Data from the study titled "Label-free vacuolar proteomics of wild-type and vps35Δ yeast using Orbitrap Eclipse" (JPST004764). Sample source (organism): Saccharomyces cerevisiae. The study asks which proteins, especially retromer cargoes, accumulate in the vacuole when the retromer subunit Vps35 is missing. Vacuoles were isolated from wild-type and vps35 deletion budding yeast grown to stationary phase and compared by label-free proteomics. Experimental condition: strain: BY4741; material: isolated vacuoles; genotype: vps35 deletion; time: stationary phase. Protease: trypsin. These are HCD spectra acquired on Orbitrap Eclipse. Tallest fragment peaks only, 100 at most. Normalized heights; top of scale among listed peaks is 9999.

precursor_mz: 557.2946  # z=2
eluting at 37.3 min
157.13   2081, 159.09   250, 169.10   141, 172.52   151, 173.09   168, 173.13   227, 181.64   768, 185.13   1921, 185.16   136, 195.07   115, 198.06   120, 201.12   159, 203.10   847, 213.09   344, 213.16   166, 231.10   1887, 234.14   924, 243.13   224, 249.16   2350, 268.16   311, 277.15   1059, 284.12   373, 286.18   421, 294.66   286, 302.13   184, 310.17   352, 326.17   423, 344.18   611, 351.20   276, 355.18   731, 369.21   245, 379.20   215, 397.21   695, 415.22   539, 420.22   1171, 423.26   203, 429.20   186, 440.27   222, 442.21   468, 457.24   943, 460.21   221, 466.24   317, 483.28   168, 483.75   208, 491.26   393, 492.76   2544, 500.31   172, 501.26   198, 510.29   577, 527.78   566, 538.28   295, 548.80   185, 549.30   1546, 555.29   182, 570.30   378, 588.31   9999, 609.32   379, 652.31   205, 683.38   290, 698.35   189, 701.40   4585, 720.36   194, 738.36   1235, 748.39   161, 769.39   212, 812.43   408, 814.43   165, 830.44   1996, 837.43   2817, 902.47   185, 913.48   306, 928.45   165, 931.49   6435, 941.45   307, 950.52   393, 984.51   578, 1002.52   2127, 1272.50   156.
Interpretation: YLVEADLYK - probable, 90%
Modifications: none | Formula: C53H80N10O16 | Precursor error: -0.7 ppm | Share of listed intensity explained: 14% | Bond coverage: 7 of 8 | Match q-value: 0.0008 | Source protein: Metal resistance protein YCF1 (YCF1, P39109) | Location: 237-245 | Precursor neutral mass: 1112.575 Da | Stretches of unproven order: Y8-K9
Explained peaks: y7 = 837.43; a2 = 249.16; y6 = 738.36; b2 = 277.15; y8 = 950.52; y5 = 609.32; y2 = 310.17; y4 = 538.28; y3 = 423.26; y6-H2O = 720.36